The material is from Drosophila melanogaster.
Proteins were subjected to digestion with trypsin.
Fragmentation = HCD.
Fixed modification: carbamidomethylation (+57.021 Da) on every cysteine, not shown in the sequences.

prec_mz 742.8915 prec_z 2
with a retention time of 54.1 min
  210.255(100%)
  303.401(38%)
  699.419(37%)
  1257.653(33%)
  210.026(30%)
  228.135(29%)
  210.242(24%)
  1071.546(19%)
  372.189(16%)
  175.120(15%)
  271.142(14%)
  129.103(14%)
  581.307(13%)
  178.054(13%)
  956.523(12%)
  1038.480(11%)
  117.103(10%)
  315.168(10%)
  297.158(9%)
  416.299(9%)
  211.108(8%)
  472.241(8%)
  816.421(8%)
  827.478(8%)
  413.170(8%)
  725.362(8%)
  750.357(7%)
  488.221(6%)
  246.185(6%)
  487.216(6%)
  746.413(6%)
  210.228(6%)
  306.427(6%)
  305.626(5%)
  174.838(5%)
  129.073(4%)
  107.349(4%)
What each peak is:
| m/z | ion |
|---|---|
| 416.299 | y3 |
| 699.419 | y6 |
| 827.478 | y7 |
| 956.523 | y8 |
| 1071.546 | y9 |
| 1257.653 | y11 |
| 228.135 | b2 |
| 315.168 | b3 |
| 129.103 | y1-H2O |
| 211.108 | b2-NH3 |
| 297.158 | b3-H2O |
Best match: VQSVDEQPGEIRK
Chance of being right: 99%
Close rivals: none found
PTMs: none
Molecular formula: C62H105N19O23
Calculated mass: 1483.7631 Da
Precursor mass error: +3.6 ppm
Matched intensity: 33%
Backbone bonds with an ion: 7 of 12
Protein: Mitochondrial ribosomal protein S34 (mRpS34, Q9VV39)
Protein's organism: Drosophila melanogaster
Measured neutral mass: 1483.768 Da
Order taken from the database: V1-Q2, P8-E10, I11-K13